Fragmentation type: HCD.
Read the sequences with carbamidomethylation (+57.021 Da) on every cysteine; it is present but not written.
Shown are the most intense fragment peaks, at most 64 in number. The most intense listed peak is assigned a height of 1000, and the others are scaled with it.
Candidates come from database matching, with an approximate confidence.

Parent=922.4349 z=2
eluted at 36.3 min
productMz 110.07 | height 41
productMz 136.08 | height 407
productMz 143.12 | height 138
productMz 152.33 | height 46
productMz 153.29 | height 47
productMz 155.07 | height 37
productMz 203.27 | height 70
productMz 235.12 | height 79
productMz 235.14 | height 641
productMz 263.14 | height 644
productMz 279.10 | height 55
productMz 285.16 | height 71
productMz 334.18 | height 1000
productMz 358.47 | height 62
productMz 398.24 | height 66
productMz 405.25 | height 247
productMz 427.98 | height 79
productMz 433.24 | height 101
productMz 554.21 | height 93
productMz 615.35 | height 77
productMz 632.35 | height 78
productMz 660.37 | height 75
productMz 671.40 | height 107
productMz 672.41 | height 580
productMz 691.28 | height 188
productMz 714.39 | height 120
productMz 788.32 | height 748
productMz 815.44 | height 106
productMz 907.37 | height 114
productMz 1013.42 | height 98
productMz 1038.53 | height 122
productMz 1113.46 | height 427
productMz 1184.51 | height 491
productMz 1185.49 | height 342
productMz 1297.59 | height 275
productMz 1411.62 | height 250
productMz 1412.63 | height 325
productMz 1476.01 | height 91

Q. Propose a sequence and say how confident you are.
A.
* YVAVNLATSHPHYDEAG - 0.99

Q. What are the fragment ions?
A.
mz,ion
334.18,b(3)
788.32,y(7)
263.14,b(2)
235.14,a(2)
1184.51,y(11)
1113.46,y(10)
136.08,immonium Y
1412.63,y(13) iso1
1297.59,y(12)
1411.62,y(13)
405.25,a(4)
691.28,y(6)
1038.53,b(10)-H2O
714.39,b(7)-NH3
907.37,y(8)-H2O
815.44,b(8)-NH3
433.24,b(4)
554.21,y(5)
660.37,b(6)
285.16,int AVN
398.24,int AVNL
279.10,int YD
110.07,immonium H